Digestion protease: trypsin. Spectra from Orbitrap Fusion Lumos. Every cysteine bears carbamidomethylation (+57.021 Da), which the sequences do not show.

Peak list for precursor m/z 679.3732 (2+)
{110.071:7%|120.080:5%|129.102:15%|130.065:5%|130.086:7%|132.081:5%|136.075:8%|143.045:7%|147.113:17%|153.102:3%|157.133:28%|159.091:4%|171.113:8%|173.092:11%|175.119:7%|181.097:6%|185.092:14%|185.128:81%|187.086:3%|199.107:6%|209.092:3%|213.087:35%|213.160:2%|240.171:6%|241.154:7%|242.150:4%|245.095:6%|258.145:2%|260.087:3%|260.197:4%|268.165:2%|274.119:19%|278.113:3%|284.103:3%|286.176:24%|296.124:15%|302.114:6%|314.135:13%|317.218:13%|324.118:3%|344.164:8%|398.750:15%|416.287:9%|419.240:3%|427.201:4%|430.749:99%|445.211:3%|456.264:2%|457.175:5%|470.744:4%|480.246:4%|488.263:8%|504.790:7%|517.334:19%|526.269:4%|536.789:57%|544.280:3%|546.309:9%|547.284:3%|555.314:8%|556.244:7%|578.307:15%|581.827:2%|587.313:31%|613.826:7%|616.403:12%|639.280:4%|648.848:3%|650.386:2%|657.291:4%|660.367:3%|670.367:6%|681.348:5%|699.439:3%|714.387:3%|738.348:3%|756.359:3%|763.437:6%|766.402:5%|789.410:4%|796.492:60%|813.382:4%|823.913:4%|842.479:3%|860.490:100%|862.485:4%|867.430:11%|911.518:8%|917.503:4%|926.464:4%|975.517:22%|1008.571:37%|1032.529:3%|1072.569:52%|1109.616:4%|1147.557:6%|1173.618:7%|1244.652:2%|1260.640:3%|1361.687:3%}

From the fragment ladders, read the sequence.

The precursor appears at m/z 679.3732 with charge 2+; its neutral mass is 1356.732 Da.

From a start of water plus a proton (19.018), the y ions read from the C-terminal end:
y1 147.113: +128.095 = K
y2 260.197: +113.084 = L/I
y3 317.218: +57.021 = G
y4 416.287: +99.069 = V
y5 517.334: +101.047 = T
y6 616.403: +99.069 = V
y7 763.437: +147.034 = M(+15.99)
y8 860.490: +97.053 = P
y9 975.517: +115.027 = D
y10 1072.569: +97.052 = P
y11 1173.618: +101.049 = T
y12 1244.652: +71.034 = A
Intact peptide (MH+) less the final y ion: 113.09 = L/I

b-ion ladder, read starting at the N-terminus, from a single proton (1.007):
b2 185.128: +184.121 = a gap that could be A + L/I
b3 286.176: +101.048 = T

The spectrum is assigned to LATPDPM(+15.99)VTVGLK, calculated mass 1356.732 Da. Note that the steps do not separate L from I.

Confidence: 0.99
Identified fragments: 129.102 (y1-H2O); 130.086 (y1-NH3); 147.113 (y1); 157.133 (a2); 171.113 (GL internal); 173.092 (AT internal); 181.097 (TP-H2O internal); 185.092 (PD-CO internal); 185.128 (b2); 199.107 (TP internal); 213.087 (PD internal); 245.095 (PM(+15.99) internal); 258.145 (TVG internal); 260.197 (y2); 268.165 (b3-H2O); 286.176 (b3); 296.124 (TPD-H2O internal); 314.135 (TPD internal); 317.218 (y3); 344.164 (PM(+15.99)V internal); 398.750 (y8-CH4SO++); 416.287 (y4); 430.749 (y8++); 445.211 (PM(+15.99)VT internal); 456.264 (y9-CH4SO++); 457.175 (PDPM(+15.99) internal); 480.246 (b5-H2O); 488.263 (y9++); 504.790 (y10-CH4SO++); 517.334 (y5); 536.789 (y10++); 544.280 (PM(+15.99)VTV internal); 555.314 (y11-CH4SO++); 556.244 (PDPM(+15.99)V internal); 578.307 (y11-H2O++); 587.313 (y11++); 613.826 (y12-H2O++); 616.403 (y6); 657.291 (PDPM(+15.99)VT internal); 670.367 (precursor-H2O++); 699.439 (y7-CH4SO); 763.437 (y7); 796.492 (y8-CH4SO); 842.479 (y8-H2O); 860.490 (y8); 911.518 (y9-CH4SO); 975.517 (y9); 1008.571 (y10-CH4SO); 1072.569 (y10); 1109.616 (y11-CH4SO); 1173.618 (y11); 1244.652 (y12)